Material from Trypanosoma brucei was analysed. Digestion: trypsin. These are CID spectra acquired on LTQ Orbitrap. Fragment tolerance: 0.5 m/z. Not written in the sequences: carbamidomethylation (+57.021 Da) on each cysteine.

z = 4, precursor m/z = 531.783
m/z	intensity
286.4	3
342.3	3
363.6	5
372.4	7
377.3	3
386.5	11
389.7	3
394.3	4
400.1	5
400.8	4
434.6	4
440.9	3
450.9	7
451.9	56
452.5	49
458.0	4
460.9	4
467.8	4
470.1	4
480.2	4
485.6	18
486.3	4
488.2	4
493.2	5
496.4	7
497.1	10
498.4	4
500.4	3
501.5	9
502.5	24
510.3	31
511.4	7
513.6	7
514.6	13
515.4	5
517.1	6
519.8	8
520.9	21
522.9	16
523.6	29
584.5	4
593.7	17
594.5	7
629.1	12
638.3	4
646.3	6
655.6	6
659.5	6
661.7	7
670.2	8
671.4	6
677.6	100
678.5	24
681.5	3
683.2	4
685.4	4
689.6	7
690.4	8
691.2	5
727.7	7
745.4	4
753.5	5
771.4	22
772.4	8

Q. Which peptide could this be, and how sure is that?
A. AAAHYGVTPAEGVLSHM[Oxidation]LKR
Conf.: 99%

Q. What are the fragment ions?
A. b8^2+ (386.5), y12^3+ (451.9), y13^3+ (485.6), y10^2+ (593.7), y11^2+ (629.1), b7 (670.2), y12^2+ (677.6), b8 (771.4), b8 M+1 (772.4)

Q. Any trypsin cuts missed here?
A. Missed after K19; count 1.

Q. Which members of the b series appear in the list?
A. b7 and b8.

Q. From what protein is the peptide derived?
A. Aminopeptidase, putative (Tb10.61.1870, Q387N9), residues 190 to 209.